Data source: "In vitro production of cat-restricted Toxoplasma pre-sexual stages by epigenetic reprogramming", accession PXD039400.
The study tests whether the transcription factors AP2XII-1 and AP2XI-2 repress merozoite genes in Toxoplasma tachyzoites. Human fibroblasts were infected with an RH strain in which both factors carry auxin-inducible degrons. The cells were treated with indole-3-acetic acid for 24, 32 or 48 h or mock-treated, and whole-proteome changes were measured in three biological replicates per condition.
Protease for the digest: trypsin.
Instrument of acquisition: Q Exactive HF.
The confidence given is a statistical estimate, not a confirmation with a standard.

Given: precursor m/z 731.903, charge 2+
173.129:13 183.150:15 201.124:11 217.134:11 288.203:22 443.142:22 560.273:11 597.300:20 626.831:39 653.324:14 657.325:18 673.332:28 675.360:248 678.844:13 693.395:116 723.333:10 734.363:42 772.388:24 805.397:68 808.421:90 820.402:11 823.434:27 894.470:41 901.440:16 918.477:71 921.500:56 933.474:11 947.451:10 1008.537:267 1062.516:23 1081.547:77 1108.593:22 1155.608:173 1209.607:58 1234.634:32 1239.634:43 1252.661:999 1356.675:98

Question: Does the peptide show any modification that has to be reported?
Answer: None to report.

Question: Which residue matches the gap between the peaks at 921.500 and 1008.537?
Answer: The two peaks differ by 87.037; this matches serine (S), residue mass 87.032.

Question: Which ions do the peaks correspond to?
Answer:
y2	288.203
y5	693.395
y6	808.421
y7	921.500
y8	1008.537
y9	1155.608
y10	1252.661
y10 2+	626.831
y11 2+	675.360
b8	933.474
a2	183.150
int(SI-CO)	173.129
int(SI)	201.124
int(PFSID)	560.273
int(PPFSID)	657.325
int(PFSIDY)	723.333

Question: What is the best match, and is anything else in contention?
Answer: LPPFSIDYIELR [99%]